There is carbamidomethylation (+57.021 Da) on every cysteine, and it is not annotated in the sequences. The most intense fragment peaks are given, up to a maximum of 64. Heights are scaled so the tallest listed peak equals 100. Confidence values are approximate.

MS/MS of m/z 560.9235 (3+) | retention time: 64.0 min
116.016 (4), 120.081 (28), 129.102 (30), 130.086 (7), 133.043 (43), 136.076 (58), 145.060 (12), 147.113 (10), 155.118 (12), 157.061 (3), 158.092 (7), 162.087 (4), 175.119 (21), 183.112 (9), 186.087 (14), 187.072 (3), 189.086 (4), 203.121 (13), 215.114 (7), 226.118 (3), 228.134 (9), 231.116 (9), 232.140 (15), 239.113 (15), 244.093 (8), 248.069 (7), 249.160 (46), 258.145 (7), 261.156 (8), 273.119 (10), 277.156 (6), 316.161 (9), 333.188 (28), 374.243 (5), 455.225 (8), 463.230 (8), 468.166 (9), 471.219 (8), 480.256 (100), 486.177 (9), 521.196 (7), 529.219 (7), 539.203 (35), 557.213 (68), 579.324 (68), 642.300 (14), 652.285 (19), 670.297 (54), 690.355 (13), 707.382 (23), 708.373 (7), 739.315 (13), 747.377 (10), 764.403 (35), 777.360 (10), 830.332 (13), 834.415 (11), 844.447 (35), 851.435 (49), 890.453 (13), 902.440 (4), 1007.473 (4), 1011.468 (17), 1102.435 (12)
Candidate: HTCSALCSGQVFTGR
Estimated confidence: high, 99%
Close rivals: -
Modified residues: only the fixed ones
Chemical formula: C68H109N23O23S2
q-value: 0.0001
Measured neutral mass: 1679.749 Da
Order not shown by the fragments: H1-T2, C3-S4
Fragment assignments:
116.016 4 ?
120.081 28 immonium F
129.102 30 ?
130.086 7 ?
133.043 43 immonium C(cam)
136.076 58 ?
145.060 12 SG internal
147.113 10 ?
155.118 12 ?
157.061 3 ?
158.092 7 y1-NH3
162.087 4 ?
175.119 21 y1
183.112 9 ?
186.087 14 GQ internal
187.072 3 ?
189.086 4 ?
203.121 13 ?
215.114 7 y2-NH3
226.118 3 ?
228.134 9 QV internal
231.116 9 ?
232.140 15 y2
239.113 15 b2
244.093 8 ?
248.069 7 CS internal
249.160 46 ?
258.145 7 ?
261.156 8 ?
273.119 10 SGQ internal
277.156 6 ?
316.161 9 y3-NH3
333.188 28 y3
374.243 5 ?
455.225 8 ?
463.230 8 y4-NH3
468.166 9 b4-H2O
471.219 8 ?
480.256 100 y4
486.177 9 b4
521.196 7 ?
529.219 7 a5
539.203 35 b5-H2O
557.213 68 b5
579.324 68 y5
642.300 14 a6
652.285 19 b6-H2O
670.297 54 b6
690.355 13 y6-NH3
707.382 23 y6
708.373 7 ?
739.315 13 ?
747.377 10 y7-NH3
764.403 35 y7
777.360 10 ?
830.332 13 b7
834.415 11 y8-NH3
844.447 35 ?
851.435 49 y8
890.453 13 ?
902.440 4 ?
1007.473 4 ?
1011.468 17 y9
1102.435 12 b10

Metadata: Proteins were digested with trypsin. Mass spectrometer used: Q Exactive Plus.